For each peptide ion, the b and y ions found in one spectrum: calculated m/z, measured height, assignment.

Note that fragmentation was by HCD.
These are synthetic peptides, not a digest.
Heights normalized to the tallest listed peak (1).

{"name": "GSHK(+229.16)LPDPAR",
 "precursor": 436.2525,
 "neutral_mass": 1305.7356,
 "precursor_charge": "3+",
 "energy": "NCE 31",
 "peak_mz": [145.061,175.119,278.148,282.120,320.192,343.209,376.734,458.236,482.774,513.319,555.289,581.848,639.378,668.373,752.462],
 "h": [0.010,0.210,0.050,0.210,0.920,1.000,0.280,0.040,0.070,0.100,0.550,0.020,0.030,0.150,0.010],
 "ion": ["b2","y1","y5^2","b3","b4^2","y3","b5^2","y4","b7^2","y7^2","y5","y8^2","b4","y6","b5"]}

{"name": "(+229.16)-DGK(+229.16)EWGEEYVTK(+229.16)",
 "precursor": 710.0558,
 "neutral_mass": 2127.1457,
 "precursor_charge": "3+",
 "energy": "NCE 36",
 "peak_mz": [345.197,376.276,380.242,402.219,444.763,477.323,537.803,566.314,576.392,630.835,695.356,739.455,759.477,776.888,826.422,863.974,868.498,876.946,888.519,892.485,1054.562,1074.598,1131.620,1240.641,1260.662,1369.684,1389.705,1552.768,1651.837],
 "h": [0.430,0.500,0.070,0.050,0.510,0.860,0.230,0.200,0.460,0.540,1.000,0.410,0.040,0.570,0.270,0.030,0.280,0.090,0.110,0.350,0.260,0.040,0.020,0.170,0.070,0.080,0.080,0.070,0.030],
 "ion": ["b1","y1","b3^2","b2","b4^2","y2","b5^2","b6^2","y3","b7^2","b8^2","y4","b3","b9^2","b10^2","y10^2","y5","b11^2","b4","y11^2","y7","b5","b6","y8","b7","y9","b8","b9","b10"]}

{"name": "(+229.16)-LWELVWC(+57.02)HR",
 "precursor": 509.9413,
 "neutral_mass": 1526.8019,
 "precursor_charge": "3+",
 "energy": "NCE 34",
 "peak_mz": [156.593,175.119,236.608,312.178,329.648,343.254,379.182,435.724,472.209,529.334,658.288,658.376,757.356,771.460],
 "h": [0.020,0.180,0.040,0.140,0.290,0.150,0.120,0.040,0.510,0.240,1.000,0.860,0.320,0.660],
 "ion": ["y2^2","y1","y3^2","y2","y4^2","b1","y5^2","y6^2","y3","b2","y4","b3","y5","b4"]}